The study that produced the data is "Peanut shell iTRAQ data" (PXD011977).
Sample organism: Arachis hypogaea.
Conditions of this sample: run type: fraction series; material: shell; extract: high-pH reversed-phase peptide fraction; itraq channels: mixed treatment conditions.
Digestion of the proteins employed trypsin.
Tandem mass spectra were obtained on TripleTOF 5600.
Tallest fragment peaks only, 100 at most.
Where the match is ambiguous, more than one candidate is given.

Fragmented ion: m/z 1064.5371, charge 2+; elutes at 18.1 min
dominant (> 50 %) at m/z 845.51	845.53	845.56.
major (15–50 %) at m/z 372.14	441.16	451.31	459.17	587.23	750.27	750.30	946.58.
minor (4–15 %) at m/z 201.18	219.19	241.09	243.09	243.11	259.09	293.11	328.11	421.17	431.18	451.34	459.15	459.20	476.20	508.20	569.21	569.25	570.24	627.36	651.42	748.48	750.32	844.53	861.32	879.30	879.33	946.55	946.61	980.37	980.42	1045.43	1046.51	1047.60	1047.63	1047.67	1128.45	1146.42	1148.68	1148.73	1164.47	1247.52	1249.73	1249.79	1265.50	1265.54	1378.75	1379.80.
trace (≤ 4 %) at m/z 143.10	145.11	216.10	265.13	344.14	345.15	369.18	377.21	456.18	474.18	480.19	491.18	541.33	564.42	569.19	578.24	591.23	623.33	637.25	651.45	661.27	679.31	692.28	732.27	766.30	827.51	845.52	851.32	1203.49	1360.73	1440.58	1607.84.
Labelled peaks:
ion	m/z
y_1	451.31
y_3	651.42
y_4	748.48
y_5	845.53
y_6	946.58
y_7	1047.63
y_8	1148.68
y_9	1249.73
y_10	1378.75
b_3	372.14
b_4	459.17
b_5	587.23
b_6	750.30
b_7	879.33
b_8	980.37
y_5-H2O	827.51
y_10-H2O	1360.73
b_4-H2O	441.16
b_5-H2O	569.21
b_6-H2O	732.27
b_7-H2O	861.32
b_10-H2O	1164.47
b_11-H2O	1265.50
a_3	344.14
a_4	431.18
SQ internal	216.10
EE internal	259.09
QYE internal	421.17
EESQ internal	474.18
Call: (ac)-AEESQYETTTTPPSLK(itraq8) (confident)
Mods: acetylation on the N-terminus and an iTRAQ 8-plex tag on K16; Elemental formula: C85[13C]7H146N21[15N]O35; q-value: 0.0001